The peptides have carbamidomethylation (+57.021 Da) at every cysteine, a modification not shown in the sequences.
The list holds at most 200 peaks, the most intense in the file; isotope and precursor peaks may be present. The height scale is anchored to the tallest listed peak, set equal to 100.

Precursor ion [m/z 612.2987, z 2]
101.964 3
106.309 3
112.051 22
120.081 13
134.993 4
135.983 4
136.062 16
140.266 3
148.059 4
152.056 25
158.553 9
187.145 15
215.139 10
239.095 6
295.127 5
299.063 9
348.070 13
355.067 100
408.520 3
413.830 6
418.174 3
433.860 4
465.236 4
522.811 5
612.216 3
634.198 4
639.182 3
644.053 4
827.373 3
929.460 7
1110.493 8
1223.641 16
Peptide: ITEKTNQNFE
Confidence: 90%
PTMs: none | Chemical formula: C52H82N14O20 | Theoretical neutral mass: 1222.5830 Da | Mass error: -0.1 ppm | Share of listed intensity explained: 19% | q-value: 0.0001 | Source protein: Cell division protein ZapA (zapA, P0ADS4) | Taxon: Escherichia coli
Peak assignments:
imm(F) 120.081
y1 148.059
a2 187.145
b2 215.139
y2 295.127
b8²⁺ 465.236
b8 929.460
y9 1110.493

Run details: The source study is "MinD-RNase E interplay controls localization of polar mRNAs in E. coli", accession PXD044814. The sample was taken from Escherichia coli. Conditions of this sample: strain: chi1488 (minicell-producing); material: minicells (cell poles); extract: anti-GFP pull-down of MS2-GFP-bound RNA, on-bead tryptic digest. The digestion used trypsin. Acquisition was done on Q Exactive Plus. Fragment peaks have been charge-reduced to 1+ wherever their charge could be determined.